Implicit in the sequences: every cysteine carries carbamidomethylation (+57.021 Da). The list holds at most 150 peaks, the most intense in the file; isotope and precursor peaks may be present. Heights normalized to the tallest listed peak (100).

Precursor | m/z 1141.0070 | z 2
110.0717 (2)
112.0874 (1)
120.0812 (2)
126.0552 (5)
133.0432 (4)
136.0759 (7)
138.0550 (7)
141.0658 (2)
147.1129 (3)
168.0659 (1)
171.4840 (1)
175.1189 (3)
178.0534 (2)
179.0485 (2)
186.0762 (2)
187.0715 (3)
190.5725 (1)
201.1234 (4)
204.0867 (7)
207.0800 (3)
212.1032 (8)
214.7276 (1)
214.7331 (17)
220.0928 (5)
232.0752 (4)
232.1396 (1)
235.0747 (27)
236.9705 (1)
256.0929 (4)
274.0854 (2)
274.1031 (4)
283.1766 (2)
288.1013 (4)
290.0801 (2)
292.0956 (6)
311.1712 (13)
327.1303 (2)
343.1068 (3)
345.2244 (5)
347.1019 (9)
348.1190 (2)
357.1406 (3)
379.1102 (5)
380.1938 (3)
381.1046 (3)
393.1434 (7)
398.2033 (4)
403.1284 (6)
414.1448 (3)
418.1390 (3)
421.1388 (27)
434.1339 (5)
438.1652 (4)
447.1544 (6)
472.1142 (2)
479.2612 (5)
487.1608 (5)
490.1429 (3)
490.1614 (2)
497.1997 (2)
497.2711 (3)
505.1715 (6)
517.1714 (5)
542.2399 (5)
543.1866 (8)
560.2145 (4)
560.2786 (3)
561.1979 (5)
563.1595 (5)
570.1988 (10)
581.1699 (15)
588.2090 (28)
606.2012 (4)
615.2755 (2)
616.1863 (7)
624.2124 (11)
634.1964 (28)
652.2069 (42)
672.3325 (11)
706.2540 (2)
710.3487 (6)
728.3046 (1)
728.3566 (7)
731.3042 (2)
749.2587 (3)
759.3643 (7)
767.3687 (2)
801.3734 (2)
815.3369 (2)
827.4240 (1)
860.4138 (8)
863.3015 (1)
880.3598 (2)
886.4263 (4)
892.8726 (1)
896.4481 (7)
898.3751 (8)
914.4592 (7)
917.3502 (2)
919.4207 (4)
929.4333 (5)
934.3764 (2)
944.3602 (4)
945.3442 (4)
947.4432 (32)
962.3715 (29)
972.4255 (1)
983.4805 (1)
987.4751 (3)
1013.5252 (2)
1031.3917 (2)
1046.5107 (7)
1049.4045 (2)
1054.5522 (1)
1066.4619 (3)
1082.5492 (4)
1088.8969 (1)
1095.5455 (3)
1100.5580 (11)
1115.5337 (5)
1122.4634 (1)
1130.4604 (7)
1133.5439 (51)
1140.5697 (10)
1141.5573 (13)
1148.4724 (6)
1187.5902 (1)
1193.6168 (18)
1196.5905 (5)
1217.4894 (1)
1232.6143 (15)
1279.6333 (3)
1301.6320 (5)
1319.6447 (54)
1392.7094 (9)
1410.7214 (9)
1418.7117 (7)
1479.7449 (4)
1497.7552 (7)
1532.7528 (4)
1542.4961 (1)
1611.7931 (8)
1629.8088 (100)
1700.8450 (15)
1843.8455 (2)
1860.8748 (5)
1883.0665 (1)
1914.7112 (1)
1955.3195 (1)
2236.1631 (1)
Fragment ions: 110.07: Imm-H | 133.04: Imm-C(cam) | 187.07: int(GE) | 201.12: int(IS) | 207.08: a2 | 212.10: int(PN) | 220.09: y3 | 232.08: int(CA) | 235.07: b2 | 256.09: int(SGE-H2O) | 274.09: b3-H2O | 274.10: int(SGE) | 290.08: int(EC) | 292.10: b3 | 311.17: int(PNV) | 347.10: int(GEC) | 357.14: b4-CH4SO | 393.14: a4 | 398.20: int(PNVS) | 403.13: b4-H2O | 418.14: int(GECA) | 421.14: b4 | 434.13: int(SGEC) | 497.27: int(PNVSV) | 517.17: b5-CH4SO | 563.16: b5-H2O | 581.17: b5 | 588.21: b6-CH4SO | 624.21: a6 | 634.20: b6-H2O | 652.21: b6 | 672.33: y7 | 749.26: b7 | 759.36: y8 | 860.41: y9 | 863.30: b8 | 898.38: b9-CH4SO | 929.43: y10-H2O | 934.38: a9 | 944.36: b9-H2O | 945.34: b9-NH3 | 947.44: y10 | 962.37: b9 | 1031.39: b10-H2O | 1046.51: y11 | 1049.40: b10 | 1066.46: b21-NH3++ | 1115.53: y12-H2O | 1130.46: b11-H2O | 1133.54: y12 | 1148.47: b11 | 1217.49: b12-H2O | 1232.61: y13 | 1301.63: y14-H2O | 1319.64: y14 | 1418.71: y15 | 1532.75: y16 | 1611.79: y17-H2O | 1629.81: y17 | 1700.85: y18 | 1843.85: y19-NH3 | 1860.87: y19
Peptide matches:
- M(ox)SGECAPNVSVSVSTSHTTISGG (0.99)
Error: -0.2 ppm | Cleavages seen: 16 of 22 | Protein match: Keratin, type II cytoskeletal 1 (KRT1, P04264) | Residues: 493-515 | Precursor neutral mass: 2279.999 Da | Residues the ladder does not order: M1-S2, H17-I20, S21-G23

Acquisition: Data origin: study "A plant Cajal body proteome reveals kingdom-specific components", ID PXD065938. Origin (species): Nicotiana benthamiana. The study isolates plant Cajal bodies from Nicotiana benthamiana leaves by fluorescence-activated nuclei and particle sorting of coilin-GFP-labelled particles and profiles them by label-free proteomics against nuclear input and negative-control samples. TurboID proximity labelling with Cajal body proteins as baits, against free TurboID, complements the isolated proteome. The deposited runs are search-engine peak list partitions, each pooling spectra from all samples of one experiment. Conditions of this sample: material: leaf; extract: streptavidin-enriched biotinylated proteins; treatment: biotin labelling; method: Q Exactive HF, top7; pooled peak list. The protease here was trypsin. Multiply charged fragments may be listed at their singly charged m/z, since the data were charge-deconvoluted.